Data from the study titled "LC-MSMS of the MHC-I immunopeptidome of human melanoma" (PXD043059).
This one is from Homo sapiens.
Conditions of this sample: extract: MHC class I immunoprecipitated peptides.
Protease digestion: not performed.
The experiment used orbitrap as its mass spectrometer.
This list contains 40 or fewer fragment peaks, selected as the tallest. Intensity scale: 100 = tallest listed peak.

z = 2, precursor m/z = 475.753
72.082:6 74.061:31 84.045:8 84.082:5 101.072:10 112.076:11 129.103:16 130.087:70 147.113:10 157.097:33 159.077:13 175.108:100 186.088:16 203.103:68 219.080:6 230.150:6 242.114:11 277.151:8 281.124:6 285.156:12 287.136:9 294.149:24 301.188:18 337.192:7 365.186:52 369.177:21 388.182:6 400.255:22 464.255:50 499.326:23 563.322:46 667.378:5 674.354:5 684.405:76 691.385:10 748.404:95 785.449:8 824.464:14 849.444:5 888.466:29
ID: TTGQVVAM(ox)K - 0.99
PTMs: oxidation on M8; Chemical formula: C39H71N11O14S; Explained intensity: 86%; Backbone bonds with an ion: 8 of 8; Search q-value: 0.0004; Organism: Homo sapiens
Fragment annotation:
72.082 6 imm V
74.061 31 a(1)
84.045 8 imm Q-NH3
84.082 5 imm K-NH3
101.072 10 imm Q
112.076 11 unassigned
129.103 16 y(1)-H2O
130.087 70 y(1)-NH3
147.113 10 y(1)
157.097 33 unassigned
159.077 13 int. TG
175.108 100 a(2)
186.088 16 int. GQ
203.103 68 b(2)
219.080 6 int. AM(ox)
230.150 6 y(2)-CH4SO
242.114 11 b(3)-H2O
277.151 8 unassigned
281.124 6 unassigned
285.156 12 int. GQV
287.136 9 int. TGQ
294.149 24 y(2)
301.188 18 y(3)-CH4SO
337.192 7 unassigned
365.186 52 y(3)
369.177 21 unassigned
388.182 6 b(4)
400.255 22 y(4)-CH4SO
464.255 50 y(4)
499.326 23 y(5)-CH4SO
563.322 46 y(5)
667.378 5 unassigned
674.354 5 y(6)-NH3
684.405 76 y(7)-CH4SO
691.385 10 y(6)
748.404 95 y(7)
785.449 8 y(8)-CH4SO
824.464 14 unassigned
849.444 5 y(8)
888.466 29 unassigned